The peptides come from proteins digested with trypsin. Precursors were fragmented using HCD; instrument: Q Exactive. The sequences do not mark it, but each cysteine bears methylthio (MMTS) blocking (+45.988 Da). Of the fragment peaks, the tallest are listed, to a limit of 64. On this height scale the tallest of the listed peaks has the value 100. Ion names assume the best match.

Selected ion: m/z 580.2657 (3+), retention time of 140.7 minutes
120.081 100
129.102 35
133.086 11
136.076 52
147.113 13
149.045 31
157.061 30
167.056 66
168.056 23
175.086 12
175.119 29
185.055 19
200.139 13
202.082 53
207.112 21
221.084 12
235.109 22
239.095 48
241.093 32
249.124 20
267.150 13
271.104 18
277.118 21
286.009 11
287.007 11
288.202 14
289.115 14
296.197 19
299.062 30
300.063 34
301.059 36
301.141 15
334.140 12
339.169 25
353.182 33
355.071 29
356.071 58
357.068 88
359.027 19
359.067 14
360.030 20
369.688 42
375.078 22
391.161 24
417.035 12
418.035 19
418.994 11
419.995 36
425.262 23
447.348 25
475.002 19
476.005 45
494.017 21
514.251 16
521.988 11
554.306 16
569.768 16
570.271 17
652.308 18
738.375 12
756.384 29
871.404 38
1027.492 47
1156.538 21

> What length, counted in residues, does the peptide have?
A total of 14 residues.

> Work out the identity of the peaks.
[(175.119, "y1+"), (288.202, "y2+"), (425.262, "y3+"), (554.306, "y4+"), (756.384, "y5+"), (871.404, "y6+"), (1027.492, "y8+"), (514.251, "y8++"), (1156.538, "y9+"), (652.308, "y10++"), (202.082, "b2+"), (289.115, "b3+"), (738.375, "y5-H2O+"), (369.688, "y5-H2O++"), (569.768, "y9-H2O++"), (185.055, "b2-NH3+"), (271.104, "b3-H2O+"), (334.140, "internal FEG"), (120.081, "imm F"), (570.271, "y9-H2O++ M+1")]

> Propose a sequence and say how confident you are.
1. SNSFFEGVDW(+15.99)EHIR (high, 90%)

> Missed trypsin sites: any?
No.